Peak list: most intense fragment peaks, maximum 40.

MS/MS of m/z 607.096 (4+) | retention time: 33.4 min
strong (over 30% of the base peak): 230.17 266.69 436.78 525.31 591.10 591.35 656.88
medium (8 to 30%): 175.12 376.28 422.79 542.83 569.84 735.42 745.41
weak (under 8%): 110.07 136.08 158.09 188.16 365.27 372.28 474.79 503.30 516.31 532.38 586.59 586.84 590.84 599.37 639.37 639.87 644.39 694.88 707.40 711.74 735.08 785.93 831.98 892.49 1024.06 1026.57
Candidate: (+229.16)-GLK(+229.16)DM(+15.99)ELDTSSIEK(+229.16)R (confidence 90%)
Modifications: a TMT 6/10/11-plex tag on the N-terminus, a TMT 6/10/11-plex tag on K3, oxidation on M5 and a TMT 6/10/11-plex tag on K14
Calculated mass: 2424.3503 Da
Matched intensity: 68%
Backbone bonds with an ion: 6 of 14
Source protein: Ryanodine receptor 1 (Ryr1, E9PZQ0)
Location: 2941-2955
Species: Mus musculus
Measured neutral mass: 2424.355 Da
Order not shown by the fragments: G1-D4, M5-E6, L7-D8, S10-E13
Explained peaks: y1-NH3 158.09 | y1 175.12 | cleaved tag 230.17 | y2 2+ 266.69 | a2 372.28 | b4 2+ 436.78 | y6 2+ 474.79 | y7-H2O 2+ 516.31 | y7 2+ 525.31 | y2 532.38 | parent-CH4SO 4+ 591.10 | parent-CH4SO 4+ 13C 591.35 | y9 2+ 639.37 | y9 2+ 13C 639.87 | y3-NH3 644.39 | y10-H2O 2+ 694.88

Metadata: Source organism: Mus musculus. The protease here was trypsin. The peptide ions were fragmented by HCD; the mass spectrometer was Q Exactive.